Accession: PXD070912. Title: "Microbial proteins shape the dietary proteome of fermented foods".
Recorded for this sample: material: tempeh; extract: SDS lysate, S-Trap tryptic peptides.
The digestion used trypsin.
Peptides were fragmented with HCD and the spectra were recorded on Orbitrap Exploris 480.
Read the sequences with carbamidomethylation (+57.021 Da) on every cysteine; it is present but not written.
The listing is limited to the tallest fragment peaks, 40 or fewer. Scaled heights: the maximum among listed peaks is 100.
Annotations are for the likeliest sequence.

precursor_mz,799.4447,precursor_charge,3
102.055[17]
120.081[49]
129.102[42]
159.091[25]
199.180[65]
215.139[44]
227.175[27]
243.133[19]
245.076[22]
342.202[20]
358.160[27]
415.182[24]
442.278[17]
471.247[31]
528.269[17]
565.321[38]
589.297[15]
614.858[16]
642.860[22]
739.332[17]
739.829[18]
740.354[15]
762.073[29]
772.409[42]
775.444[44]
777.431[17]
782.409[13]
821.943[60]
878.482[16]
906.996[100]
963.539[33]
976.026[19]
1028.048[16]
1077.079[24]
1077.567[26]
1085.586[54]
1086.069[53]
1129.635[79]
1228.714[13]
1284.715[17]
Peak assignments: y4 442.278; y10 1129.635; y10++ 565.321; y11 1228.714; y11++ 614.858; y14++ 772.409; y15++ 821.943; y16++ 878.482; y17++ 906.996; y18++ 963.539; y19++ 1028.048; y20++ 1085.586; b2 227.175; b3 342.202; b4 471.247; y20-NH3++ 1077.079; a2 199.180; internal EL-CO 215.139; internal EL 243.133; internal DE 245.076; internal LDE 358.160; internal DELG 415.182; E immonium 102.055; F immonium 120.081
ID: LLDELGIVAEDVPVDKFTPLGR, fairly confident, 90%
Modified residues: none
Theoretical neutral mass: 2395.2999 Da
Matched intensity: 69%
Bonds covered: 10 of 21